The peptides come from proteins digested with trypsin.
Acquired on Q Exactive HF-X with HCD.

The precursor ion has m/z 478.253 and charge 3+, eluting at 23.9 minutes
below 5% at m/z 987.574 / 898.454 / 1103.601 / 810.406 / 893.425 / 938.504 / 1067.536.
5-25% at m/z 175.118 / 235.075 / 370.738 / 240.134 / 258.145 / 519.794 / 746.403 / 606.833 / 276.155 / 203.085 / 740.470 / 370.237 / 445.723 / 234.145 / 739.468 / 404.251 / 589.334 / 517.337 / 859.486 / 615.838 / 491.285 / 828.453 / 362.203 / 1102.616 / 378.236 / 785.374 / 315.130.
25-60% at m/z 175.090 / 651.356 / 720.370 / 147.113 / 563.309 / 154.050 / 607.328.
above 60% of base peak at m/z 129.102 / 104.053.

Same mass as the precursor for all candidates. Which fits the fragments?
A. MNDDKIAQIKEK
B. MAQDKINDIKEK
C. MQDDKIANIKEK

Option B, MAQDKINDIKEK. b and y ions that find a matching peak: 5 for A, 11 for B and 5 for C.

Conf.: high, 99%
Annotation: 104.053 imm(M), 129.102 y1-H2O, 147.113 y1, 175.090 a2, 203.085 b2, 258.145 y2-H2O, 276.155 y2, 315.130 internal AQD, 404.251 y3, 517.337 y4, 606.833 y10-H2O^2+, 607.328 y10-NH3^2+, 615.838 y10^2+, 651.356 y11^2+, 746.403 y6, 859.486 y7, 987.574 y8, 1102.616 y9